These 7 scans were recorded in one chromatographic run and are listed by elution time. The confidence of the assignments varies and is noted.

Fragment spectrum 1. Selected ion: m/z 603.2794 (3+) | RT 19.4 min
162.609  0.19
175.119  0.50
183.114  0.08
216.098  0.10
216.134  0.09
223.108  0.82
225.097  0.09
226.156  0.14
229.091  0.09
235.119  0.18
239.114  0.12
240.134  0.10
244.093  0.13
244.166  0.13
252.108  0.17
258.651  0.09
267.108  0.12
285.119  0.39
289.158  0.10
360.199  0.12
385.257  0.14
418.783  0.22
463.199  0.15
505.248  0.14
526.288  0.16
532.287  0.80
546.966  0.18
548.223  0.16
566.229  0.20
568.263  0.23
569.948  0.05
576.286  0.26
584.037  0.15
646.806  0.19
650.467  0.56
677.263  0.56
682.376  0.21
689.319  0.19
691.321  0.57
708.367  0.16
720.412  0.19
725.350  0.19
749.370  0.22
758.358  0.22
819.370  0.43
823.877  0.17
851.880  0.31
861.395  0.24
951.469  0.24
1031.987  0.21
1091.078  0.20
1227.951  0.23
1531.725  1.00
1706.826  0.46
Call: HNPNINNNAQC[Carbamidomethyl]ELNR, 99%
Calculated mass: 1806.8180 Da | Precursor mass error: -0.9 ppm | Bonds covered: 7 of 14
Matched peaks:
175.12: y1+
252.11: b2+
289.16: y2+
463.20: b4+
576.29: b5+
691.32: y5+
819.37: y6+

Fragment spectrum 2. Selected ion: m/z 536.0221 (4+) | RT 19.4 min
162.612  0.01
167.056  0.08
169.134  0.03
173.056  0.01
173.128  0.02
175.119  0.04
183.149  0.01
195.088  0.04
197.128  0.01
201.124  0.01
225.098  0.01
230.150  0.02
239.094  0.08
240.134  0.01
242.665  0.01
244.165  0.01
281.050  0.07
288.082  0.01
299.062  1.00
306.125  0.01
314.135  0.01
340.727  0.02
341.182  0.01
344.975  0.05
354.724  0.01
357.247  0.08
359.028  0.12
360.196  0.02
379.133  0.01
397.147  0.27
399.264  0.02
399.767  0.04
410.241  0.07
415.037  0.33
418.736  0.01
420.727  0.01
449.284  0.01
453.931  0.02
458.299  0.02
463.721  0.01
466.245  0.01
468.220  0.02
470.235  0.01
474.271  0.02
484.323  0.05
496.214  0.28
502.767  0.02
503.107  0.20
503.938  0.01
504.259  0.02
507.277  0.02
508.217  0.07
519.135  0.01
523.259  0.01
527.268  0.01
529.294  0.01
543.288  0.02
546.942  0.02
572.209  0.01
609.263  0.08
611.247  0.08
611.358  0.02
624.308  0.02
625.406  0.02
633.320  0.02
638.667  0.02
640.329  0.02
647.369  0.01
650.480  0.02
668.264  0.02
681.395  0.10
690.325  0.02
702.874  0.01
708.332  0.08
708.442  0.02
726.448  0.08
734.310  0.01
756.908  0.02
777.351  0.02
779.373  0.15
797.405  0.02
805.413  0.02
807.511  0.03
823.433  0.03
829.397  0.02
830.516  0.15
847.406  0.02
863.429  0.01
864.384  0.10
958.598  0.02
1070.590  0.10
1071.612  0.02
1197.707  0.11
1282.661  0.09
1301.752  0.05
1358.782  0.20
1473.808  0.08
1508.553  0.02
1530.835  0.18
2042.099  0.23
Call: HGSDVDGDGSQQKPFKTPLK, 99%
Calculated mass: 2140.0549 Da | Precursor mass error: +2.1 ppm | Bonds covered: 10 of 19
Matched peaks:
195.09: b2+
288.08: internal DGD
306.13: b6++
357.25: y3+
379.13: b4-H2O+
397.15: b4+
458.30: y4+
468.22: a5+
474.27: internal PFKT
496.21: b5+
611.25: b6+
668.26: b7+
756.91: y14-H2O++
823.43: y15++
830.52: y7+
1197.71: y10-NH3+
1301.75: y11+
1358.78: y12+
1473.81: y13+
1530.84: y14+

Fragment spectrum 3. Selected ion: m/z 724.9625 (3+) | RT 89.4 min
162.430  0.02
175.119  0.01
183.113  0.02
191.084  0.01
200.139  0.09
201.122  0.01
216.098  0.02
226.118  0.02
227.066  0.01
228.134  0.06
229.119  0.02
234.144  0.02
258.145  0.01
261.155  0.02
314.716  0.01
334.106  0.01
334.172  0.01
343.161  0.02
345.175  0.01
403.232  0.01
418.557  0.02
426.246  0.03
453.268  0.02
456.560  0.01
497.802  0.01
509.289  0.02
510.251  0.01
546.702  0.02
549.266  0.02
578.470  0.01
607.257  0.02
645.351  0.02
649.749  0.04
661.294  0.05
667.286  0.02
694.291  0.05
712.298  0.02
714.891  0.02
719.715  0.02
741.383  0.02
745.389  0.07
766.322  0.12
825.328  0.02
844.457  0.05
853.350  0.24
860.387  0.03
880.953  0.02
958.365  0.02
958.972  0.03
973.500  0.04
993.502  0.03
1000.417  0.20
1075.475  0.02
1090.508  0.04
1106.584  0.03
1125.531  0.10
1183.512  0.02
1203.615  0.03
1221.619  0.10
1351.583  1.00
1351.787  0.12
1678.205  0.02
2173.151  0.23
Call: RS[Phospho]SLTSMDSQFSGC[Carbamidomethyl]WESK, 45%; RSS[Phospho]LTSMDSQFSGC[Carbamidomethyl]WESK, 45%
Too few site-determining ions to place the modification firmly.
Matched peaks under the best match:
234.14: y2+
334.11: internal SMD
345.18: y3-H2O+
426.25: b4-H3PO4+
549.27: y4+
607.26: b5-H2O+
694.29: b6-H2O+
712.30: b6+
766.32: y6+
825.33: y14++
853.35: y7+
860.39: b8-H3PO4+
958.37: b8+
1000.42: y8+
1075.48: b10-H3PO4+

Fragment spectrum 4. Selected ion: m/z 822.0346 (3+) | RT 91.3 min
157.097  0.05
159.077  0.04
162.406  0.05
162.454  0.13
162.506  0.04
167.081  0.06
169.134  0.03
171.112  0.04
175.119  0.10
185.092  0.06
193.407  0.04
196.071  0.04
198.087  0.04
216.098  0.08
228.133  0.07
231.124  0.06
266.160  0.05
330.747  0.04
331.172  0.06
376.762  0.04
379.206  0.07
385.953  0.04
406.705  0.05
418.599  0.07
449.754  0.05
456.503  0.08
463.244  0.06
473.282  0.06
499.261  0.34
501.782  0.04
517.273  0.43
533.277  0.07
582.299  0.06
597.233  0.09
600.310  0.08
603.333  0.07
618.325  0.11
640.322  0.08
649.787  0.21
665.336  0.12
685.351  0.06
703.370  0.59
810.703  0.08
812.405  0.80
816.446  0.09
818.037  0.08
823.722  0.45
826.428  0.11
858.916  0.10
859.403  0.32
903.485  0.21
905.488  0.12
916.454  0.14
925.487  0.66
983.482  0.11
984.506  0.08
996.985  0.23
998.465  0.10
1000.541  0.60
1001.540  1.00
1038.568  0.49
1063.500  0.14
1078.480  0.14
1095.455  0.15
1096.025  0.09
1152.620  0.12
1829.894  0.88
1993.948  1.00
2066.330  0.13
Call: VAAHTANFLLNTS[Phospho]SGT[Phospho]TTPASSR, 10%; VAAHTANFLLNT[Phospho]SSGTTT[Phospho]PASSR, 10%; VAAHTANFLLNTS[Phospho]SGTTT[Phospho]PASSR, 10%; VAAHTANFLLNTS[Phospho]SGTT[Phospho]TPASSR, 10%; something else, 60%
Too few site-determining ions to place the modification firmly.
Matched peaks under the best match:
171.11: b2+
175.12: y1+
331.17: y3-H2O+
379.21: b4+
406.71: b8++
463.24: b9++
499.26: y5-H2O+
517.27: y5+
533.28: b6-H2O+
600.31: y6-H2O+
618.33: y6+
665.34: b7+
812.41: b8+
925.49: b9+
1038.57: b10+
1152.62: b11+

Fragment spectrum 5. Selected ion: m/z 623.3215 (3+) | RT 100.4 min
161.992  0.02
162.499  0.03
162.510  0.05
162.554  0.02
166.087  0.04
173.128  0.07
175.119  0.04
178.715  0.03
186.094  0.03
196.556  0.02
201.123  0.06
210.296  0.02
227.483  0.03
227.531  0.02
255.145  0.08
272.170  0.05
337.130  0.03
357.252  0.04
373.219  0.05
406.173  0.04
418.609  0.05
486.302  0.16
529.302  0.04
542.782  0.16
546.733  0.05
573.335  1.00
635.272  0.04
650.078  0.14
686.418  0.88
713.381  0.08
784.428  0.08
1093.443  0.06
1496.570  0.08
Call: SISKDS[Phospho]LASNVISITPR, 55%; SIS[Phospho]KDSLASNVISITPR, 35%
Too few site-determining ions to place the modification firmly.
Matched peaks under the best match:
173.13: a2+
175.12: y1+
201.12: b2+
255.15: y2-NH3+
272.17: y2+
373.22: y3+
486.30: y4+
529.30: y10++
542.78: b11-H3PO4++
573.34: y5+
686.42: y6+
713.38: b7-H3PO4+

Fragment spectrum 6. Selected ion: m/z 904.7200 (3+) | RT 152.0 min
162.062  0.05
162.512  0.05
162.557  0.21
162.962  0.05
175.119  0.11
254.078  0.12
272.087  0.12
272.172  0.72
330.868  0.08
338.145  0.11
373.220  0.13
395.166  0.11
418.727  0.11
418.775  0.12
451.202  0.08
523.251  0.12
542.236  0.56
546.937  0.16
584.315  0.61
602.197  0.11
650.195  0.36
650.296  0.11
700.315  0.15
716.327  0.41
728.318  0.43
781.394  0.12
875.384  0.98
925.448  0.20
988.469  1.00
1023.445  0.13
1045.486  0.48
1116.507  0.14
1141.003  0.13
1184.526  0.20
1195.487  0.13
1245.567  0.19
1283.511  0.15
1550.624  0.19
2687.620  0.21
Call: [Acetyl]-ASHGFWFLGAENASGDGSQS[Phospho]PNTPR, 90%; [Acetyl]-ASHGFWFLGAENASGDGS[Phospho]QSPNTPR, 5%
Too few site-determining ions to place the modification firmly.
Calculated mass: 2711.1402 Da | Precursor mass error: -0.7 ppm | Bonds covered: 13 of 24
Matched peaks under the best match:
175.12: y1+
272.17: y2+
338.15: b3+
373.22: y3+
395.17: b4+
523.25: b9++
542.24: b5+
584.32: y5+
700.32: a6+
728.32: b6+
781.39: y7-H3PO4+
875.38: b7+
925.45: y9-H3PO4+
988.47: b8+
1045.49: b9+
1184.53: y12-H3PO4+
1195.49: y11+
1245.57: b11+

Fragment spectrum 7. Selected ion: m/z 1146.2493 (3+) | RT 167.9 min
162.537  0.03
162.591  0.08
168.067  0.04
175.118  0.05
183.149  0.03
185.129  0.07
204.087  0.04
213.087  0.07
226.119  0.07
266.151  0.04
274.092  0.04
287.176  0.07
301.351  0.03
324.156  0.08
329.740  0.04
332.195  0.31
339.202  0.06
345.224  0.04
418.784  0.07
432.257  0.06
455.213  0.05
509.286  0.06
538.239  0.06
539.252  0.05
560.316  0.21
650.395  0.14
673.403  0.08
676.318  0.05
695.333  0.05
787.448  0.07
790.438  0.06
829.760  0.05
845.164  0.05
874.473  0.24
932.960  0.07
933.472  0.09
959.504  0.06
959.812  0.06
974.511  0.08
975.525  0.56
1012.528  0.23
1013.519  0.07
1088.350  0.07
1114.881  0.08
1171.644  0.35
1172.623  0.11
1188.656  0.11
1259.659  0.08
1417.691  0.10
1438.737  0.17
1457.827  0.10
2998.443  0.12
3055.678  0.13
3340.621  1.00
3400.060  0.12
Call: LAFLPPEPTYTLLPDLESTS[Phospho]PVTSNLGASGLR, 55%; LAFLPPEPTYTLLPDLES[Phospho]TSPVTSNLGASGLR, 20%; LAFLPPEPTYTLLPDLEST[Phospho]SPVTSNLGASGLR, 5%; something else, 20%
Too few site-determining ions to place the modification firmly.
Matched peaks under the best match:
175.12: y1+
185.13: b2+
324.16: internal PPE
332.20: b3+
345.22: y3+
432.26: y4+
455.21: internal PDLE
560.32: y6+
673.40: y7+
787.45: y8+
874.47: y9+
975.53: y10+
1171.64: y12+

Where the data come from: The sample under study is from Carassius carassius. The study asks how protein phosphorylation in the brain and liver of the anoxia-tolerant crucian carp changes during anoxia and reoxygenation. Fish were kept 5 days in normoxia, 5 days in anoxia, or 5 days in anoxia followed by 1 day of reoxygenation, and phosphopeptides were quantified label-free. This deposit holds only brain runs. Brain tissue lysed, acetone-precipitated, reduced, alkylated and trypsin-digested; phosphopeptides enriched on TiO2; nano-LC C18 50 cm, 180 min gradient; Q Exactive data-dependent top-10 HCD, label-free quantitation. Conditions of this sample: material: brain; extract: phosphopeptides (TiO2 enrichment). Cleavage enzyme: trypsin. Measured on Q Exactive.